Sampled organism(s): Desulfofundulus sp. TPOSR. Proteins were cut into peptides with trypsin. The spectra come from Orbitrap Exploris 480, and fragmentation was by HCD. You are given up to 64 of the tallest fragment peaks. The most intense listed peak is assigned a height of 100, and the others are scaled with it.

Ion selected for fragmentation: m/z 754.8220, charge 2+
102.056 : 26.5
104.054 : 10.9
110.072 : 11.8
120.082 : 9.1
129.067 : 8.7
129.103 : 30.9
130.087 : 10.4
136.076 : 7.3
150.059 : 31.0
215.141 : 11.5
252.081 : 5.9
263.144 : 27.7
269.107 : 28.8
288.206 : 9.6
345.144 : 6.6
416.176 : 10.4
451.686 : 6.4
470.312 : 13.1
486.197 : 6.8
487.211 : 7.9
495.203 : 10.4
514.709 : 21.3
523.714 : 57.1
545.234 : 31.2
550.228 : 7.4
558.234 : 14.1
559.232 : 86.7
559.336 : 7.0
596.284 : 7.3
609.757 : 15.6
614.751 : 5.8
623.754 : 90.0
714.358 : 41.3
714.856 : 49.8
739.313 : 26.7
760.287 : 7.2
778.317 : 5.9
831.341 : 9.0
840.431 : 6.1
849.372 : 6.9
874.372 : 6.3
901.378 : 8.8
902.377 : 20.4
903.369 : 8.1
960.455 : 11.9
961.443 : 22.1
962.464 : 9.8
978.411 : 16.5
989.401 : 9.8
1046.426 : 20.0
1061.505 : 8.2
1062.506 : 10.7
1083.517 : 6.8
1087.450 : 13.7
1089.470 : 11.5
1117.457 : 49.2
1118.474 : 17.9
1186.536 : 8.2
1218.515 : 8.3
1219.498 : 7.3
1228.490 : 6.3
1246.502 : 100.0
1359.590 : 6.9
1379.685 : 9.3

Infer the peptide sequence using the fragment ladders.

Precursor m/z = 754.8220, charge = 2+, neutral mass = 1507.629 Da.

Start at 1.007 (a proton) and follow the b series from the N-terminus:
b2 269.107: +268.100 = possibly H + M
b3 416.176: +147.069 = F
b4 487.211: +71.035 = A
b6 739.313: +252.102 = possibly D + H
b7 902.377: +163.064 = Y
b8 989.401: +87.024 = S
b9 1046.426: +57.025 = G
b10 1117.457: +71.031 = A
b11 1246.502: +129.045 = E
b12 1359.590: +113.088 = L/I
Between the last b ion and the whole peptide (MH+ - H2O): 131.04 = M

Combined: [268.100]FA[252.102]YSGAELM. These steps give only the mass of each gap. L = Leu or Ile.

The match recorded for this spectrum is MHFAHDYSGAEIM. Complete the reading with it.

268.100 Da is MH, whose residues add up to 268.099.
252.102 Da is HD, whose residues add up to 252.086.
Peptide mass: 1507.622 Da (calculated).

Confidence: confident, 99%
Peak identities: 102.06 = imm E, 104.05 = imm M, 110.07 = imm H, 120.08 = imm F, 129.07 = int(GA), 136.08 = imm Y, 150.06 = y1, 263.14 = y2, 269.11 = b2, 345.14 = int(SGAE), 416.18 = b3, 451.69 = b7++, 486.20 = b8-H2O++, 487.21 = b4, 495.20 = b8++, 514.71 = b9-H2O++, 523.71 = b9++, 550.23 = b10-H2O++, 559.23 = b10++, 614.75 = b11-H2O++, 623.75 = b11++, 739.31 = b6, 874.37 = a7, 902.38 = b7, 989.40 = b8, 1046.43 = b9, 1089.47 = a10, 1117.46 = b10, 1218.52 = a11, 1228.49 = b11-H2O, 1246.50 = b11, 1359.59 = b12